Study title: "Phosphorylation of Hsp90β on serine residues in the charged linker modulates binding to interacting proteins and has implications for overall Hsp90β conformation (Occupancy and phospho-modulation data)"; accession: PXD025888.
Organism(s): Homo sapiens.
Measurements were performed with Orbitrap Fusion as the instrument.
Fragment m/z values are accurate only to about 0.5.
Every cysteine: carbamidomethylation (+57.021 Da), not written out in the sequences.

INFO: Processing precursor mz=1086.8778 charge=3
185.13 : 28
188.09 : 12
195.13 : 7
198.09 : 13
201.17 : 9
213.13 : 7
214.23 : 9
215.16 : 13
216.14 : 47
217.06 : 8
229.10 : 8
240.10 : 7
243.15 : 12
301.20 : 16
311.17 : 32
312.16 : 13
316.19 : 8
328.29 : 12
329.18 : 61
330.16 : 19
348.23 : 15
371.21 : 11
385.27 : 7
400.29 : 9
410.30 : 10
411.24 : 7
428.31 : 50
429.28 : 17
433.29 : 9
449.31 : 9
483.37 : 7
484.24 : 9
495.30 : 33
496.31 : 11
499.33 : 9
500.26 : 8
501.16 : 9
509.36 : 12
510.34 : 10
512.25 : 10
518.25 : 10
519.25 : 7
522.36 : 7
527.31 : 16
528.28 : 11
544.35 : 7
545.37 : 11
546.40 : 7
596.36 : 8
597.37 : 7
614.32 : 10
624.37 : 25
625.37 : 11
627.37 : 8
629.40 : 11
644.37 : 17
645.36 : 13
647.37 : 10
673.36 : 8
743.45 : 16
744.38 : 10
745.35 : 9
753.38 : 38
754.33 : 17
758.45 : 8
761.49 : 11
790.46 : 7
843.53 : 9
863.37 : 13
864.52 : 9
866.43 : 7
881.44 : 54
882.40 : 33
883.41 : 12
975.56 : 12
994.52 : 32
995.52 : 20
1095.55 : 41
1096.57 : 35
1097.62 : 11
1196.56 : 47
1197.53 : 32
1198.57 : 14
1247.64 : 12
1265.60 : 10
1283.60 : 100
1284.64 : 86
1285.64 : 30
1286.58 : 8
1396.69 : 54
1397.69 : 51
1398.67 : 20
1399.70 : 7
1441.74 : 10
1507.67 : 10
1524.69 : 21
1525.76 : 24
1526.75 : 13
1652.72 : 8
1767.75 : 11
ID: NTLVVSFVDLEQFNQQLSTTIQEEFYR[+10.0083]
Conf.: high
Formula: C140[13C]6H222N32[15N]4O48 | Share of listed intensity explained: 69% | Backbone bonds with an ion: 21 of 26 | Protein match: DNA replication licensing factor MCM6 (MCM6, Q14566) | Residues: 59-85
What each peak is: 185.13 y_1, 188.09 a_2, 198.09 b_2-H2O, 216.14 b_2, 301.20 a_3, 311.17 b_3-H2O, 329.18 b_3, 348.23 y_2, 400.29 a_4, 410.30 b_4-H2O, 428.31 b_4, 429.28 b_4 iso1, 495.30 y_3, 496.31 y_3 iso1, 499.33 a_5, 509.36 b_5-H2O, 527.31 b_5, 596.36 b_6-H2O, 614.32 b_6, 624.37 y_4, 625.37 y_4 iso1, 673.36 b_12++, 743.45 b_7-H2O, 753.38 y_5, 754.33 y_5 iso1, 761.49 b_7, 843.53 b_8-NH3, 863.37 y_6-H2O, 864.52 y_6-H2O iso1, 881.44 y_6, 882.40 y_6 iso1, 975.56 b_9, 994.52 y_7, 995.52 y_7 iso1, 1095.55 y_8, 1096.57 y_8 iso1, 1196.56 y_9, 1197.53 y_9 iso1, 1265.60 y_10-H2O, 1283.60 y_10, 1284.64 y_10 iso1, 1396.69 y_11, 1397.69 y_11 iso1, 1524.69 y_12, 1525.76 y_12 iso1, 1652.72 y_13